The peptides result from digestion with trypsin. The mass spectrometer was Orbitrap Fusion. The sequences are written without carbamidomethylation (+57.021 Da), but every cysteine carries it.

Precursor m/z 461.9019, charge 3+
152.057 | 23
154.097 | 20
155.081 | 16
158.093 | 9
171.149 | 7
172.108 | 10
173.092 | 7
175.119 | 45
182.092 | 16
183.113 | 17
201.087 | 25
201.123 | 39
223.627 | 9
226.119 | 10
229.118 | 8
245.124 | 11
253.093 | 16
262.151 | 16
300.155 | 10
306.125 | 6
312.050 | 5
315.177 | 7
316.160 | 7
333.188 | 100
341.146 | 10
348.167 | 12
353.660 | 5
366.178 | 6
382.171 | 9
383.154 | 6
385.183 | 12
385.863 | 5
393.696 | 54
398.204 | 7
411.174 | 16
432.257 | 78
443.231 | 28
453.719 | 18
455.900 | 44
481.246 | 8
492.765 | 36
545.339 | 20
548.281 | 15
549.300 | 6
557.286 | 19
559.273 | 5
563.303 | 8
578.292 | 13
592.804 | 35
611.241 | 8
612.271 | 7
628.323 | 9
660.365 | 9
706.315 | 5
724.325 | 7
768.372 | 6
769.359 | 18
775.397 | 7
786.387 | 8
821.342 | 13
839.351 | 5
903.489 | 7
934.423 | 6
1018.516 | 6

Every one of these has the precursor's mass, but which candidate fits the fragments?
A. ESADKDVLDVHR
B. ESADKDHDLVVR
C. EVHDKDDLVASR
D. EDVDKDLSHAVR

C
Counting the matched b and y ions gives 1 for A, 1 for B, 14 for C and 1 for D.

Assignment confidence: 99%
Matched peaks: 158.09 [y1-NH3], 175.12 [y1], 201.12 [a2], 229.12 [b2], 245.12 [y2-NH3], 253.09 [int HD], 262.15 [y2], 315.18 [y3-H2O], 316.16 [y3-NH3], 333.19 [y3], 348.17 [b3-H2O], 353.66 [b6-H2O++], 366.18 [b3], 385.86 [y10+++], 411.17 [b7-H2O++], 432.26 [y4], 455.90 [precursor-H2O+++], 545.34 [y5], 578.29 [y10++], 660.37 [y6], 706.32 [b6-H2O], 724.33 [b6], 775.40 [y7], 821.34 [b7-H2O], 839.35 [b7], 903.49 [y8], 934.42 [b8-H2O], 1018.52 [y9]